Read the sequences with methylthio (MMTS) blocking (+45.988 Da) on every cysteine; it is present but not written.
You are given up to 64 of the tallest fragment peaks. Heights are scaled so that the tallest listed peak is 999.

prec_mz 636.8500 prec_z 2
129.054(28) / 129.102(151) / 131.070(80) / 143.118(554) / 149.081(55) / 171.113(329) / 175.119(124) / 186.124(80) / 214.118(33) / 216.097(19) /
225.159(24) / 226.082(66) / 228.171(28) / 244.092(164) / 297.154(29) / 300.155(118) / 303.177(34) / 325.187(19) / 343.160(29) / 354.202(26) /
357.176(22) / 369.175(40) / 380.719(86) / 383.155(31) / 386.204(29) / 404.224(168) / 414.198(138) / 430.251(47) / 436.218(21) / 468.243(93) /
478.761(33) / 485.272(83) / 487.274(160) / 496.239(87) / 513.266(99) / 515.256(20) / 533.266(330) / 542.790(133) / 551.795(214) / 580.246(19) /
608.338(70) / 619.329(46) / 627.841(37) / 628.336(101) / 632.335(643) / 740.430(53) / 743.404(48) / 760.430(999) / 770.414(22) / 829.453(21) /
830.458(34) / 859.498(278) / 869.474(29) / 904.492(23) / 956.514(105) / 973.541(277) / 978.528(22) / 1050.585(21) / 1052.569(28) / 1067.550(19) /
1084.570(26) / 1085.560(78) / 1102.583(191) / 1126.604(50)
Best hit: GLENVKVETQR
Probability correct: 99%
Alternative assignments: none close
Elemental formula: C53H93N17O19
Calculated monoisotopic mass: 1271.6834 Da
Error: +1.6 ppm
Bond coverage: 10 of 10
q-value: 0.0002
Measured neutral mass: 1271.685 Da
Order not fixed by the main ion series: none
Peak labels: y1 = 175.12; y2 = 303.18; y3 = 404.22; y4 = 533.27; y5 = 632.34; y6 = 760.43; y6^2 = 380.72; y7 = 859.50; y7^2 = 430.25; y8 = 973.54; y8^2 = 487.27; y9 = 1102.58; y9^2 = 551.80; y10^2 = 608.34; b2 = 171.11; b3 = 300.16; b4 = 414.20; b5 = 513.27; b7 = 740.43; b8 = 869.47; y4-H2O = 515.26; y6-NH3 = 743.40; y8-NH3 = 956.51; y8-NH3^2 = 478.76; y9-H2O = 1084.57; y9-NH3 = 1085.56; y9-H2O^2 = 542.79; b5-NH3 = 496.24; a2 = 143.12; a4 = 386.20; a5 = 485.27; p-H2O^2 = 627.84; p-NH3^2 = 628.34; NV-CO internal = 186.12; NV internal = 214.12; EN-CO internal = 216.10; EN-H2O internal = 226.08; VK internal = 228.17; EN internal = 244.09; ENV internal = 343.16; LEN internal = 357.18

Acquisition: The sample was sourced from Marchantia polymorpha. Peptides were generated by digestion with trypsin. The fragmentation method was HCD, and the measurements were made on Orbitrap Exploris 480.